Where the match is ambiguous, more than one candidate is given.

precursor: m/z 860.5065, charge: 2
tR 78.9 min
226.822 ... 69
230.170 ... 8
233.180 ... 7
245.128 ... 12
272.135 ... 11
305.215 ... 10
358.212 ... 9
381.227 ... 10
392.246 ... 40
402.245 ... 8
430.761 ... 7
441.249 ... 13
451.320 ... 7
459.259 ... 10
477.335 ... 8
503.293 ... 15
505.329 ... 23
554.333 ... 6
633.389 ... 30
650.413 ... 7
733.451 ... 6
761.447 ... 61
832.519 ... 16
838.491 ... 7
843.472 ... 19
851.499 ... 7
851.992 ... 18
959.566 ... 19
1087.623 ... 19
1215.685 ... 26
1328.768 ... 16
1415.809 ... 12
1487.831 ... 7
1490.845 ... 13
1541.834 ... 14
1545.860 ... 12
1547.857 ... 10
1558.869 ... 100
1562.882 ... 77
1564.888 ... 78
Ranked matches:
1. [TMTpro]-SIQQVPFITLNR 0.99
Molecular formula: C72[13C]7H131N19[15N]2O21 | Calculated monoisotopic mass: 1719.0004 Da | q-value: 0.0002 | Protein: DegT/DnrJ/EryC1/StrS family protein (Bd2251, Q6MKX5) | Location: 25-36 | Taxon: Bdellovibrio bacteriovorus | Neutral mass: 1718.998 Da | Stretches of unproven order: V5-I8, L10-R12
Ions assigned:
| m/z | ion |
|---|---|
| 402.245 | y3+ |
| 503.293 | y4+ |
| 959.566 | y8+ |
| 1087.623 | y9+ |
| 1215.685 | y10+ |
| 1328.768 | y11+ |
| 392.246 | b1+ |
| 505.329 | b2+ |
| 633.389 | b3+ |
| 761.447 | b4+ |
| 272.135 | y2-NH3+ |
| 843.472 | y7-NH3+ |
| 477.335 | a2+ |
| 733.451 | a4+ |
| 851.499 | precursor-H2O++ |
| 851.992 | precursor-NH3++ |
| 358.212 | PFI internal |
| 459.259 | PFIT internal |
| 305.215 | intact tag |

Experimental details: Organism of origin: Bdellovibrio bacteriovorus HD100. The sample: strain: HD100 and K-12 MG1655; material: cell pellet; genotype: wild type; medium: Ca/HEPES buffer. Digested with trypsin. Acquired on Orbitrap Fusion Lumos.